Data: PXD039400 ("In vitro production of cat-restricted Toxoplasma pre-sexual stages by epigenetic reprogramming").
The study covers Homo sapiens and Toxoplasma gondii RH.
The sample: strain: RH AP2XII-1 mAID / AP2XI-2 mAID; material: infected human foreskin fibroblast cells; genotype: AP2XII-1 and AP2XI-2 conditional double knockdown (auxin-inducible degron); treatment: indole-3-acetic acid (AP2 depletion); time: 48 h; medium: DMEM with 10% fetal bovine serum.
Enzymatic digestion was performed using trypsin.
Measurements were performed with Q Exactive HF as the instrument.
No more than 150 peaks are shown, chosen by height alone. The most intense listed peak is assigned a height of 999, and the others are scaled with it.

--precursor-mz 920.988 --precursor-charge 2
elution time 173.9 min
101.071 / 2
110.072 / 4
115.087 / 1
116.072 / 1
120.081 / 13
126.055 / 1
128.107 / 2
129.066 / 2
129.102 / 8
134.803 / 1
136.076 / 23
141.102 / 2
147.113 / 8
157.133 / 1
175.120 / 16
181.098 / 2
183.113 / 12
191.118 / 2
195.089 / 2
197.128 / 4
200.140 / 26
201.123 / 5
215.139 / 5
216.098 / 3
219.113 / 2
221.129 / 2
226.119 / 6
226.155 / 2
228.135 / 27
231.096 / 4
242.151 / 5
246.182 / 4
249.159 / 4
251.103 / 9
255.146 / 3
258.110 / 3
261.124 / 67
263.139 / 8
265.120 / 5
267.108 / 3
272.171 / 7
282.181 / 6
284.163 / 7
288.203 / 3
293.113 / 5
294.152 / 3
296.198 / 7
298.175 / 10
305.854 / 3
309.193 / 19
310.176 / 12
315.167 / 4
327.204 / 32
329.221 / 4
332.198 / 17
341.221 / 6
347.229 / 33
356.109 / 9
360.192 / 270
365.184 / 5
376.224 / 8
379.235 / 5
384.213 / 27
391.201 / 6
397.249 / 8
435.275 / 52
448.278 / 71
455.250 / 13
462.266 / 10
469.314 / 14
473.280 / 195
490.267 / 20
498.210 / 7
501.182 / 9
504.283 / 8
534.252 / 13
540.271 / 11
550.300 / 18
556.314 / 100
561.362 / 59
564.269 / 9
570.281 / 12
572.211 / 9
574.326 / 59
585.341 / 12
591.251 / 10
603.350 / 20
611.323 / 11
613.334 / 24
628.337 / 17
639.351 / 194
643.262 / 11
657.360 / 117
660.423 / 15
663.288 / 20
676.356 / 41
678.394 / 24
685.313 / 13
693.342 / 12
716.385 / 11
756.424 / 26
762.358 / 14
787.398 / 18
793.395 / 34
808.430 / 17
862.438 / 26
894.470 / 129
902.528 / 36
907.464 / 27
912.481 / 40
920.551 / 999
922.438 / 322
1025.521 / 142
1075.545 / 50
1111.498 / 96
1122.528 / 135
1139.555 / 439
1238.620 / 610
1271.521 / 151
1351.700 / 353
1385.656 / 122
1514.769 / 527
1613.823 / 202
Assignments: 175.120 = y1; 288.203 = y2; 435.275 = y3; 550.300 = y4; 678.394 = y5; 894.470 = y7; 1139.555 = y9; 570.281 = y9^2+; 1238.620 = y10; 1351.700 = y11; 676.356 = y11^2+; 1514.769 = y12; 228.135 = b2; 327.204 = b3; 490.267 = b4; 603.350 = b5; 1122.528 = y9-NH3; 309.193 = b3-H2O; 310.176 = b3-NH3; 585.341 = b5-H2O; 101.071 = a1; 200.140 = a2; 912.481 = p-NH3^2+; 263.139 = internal VY; 376.224 = internal VYL; 391.201 = internal KDF; 504.283 = internal KDFI; 120.081 = immonium F; 136.076 = immonium Y
First choice: QVVYLVNMSEKDFIR
Probability correct: 99%
PTMs: none
Explained intensity: 40%
Bonds covered: 11 of 14
Residues whose order the peaks leave open: Q1-V2, N7-M8, S9-E10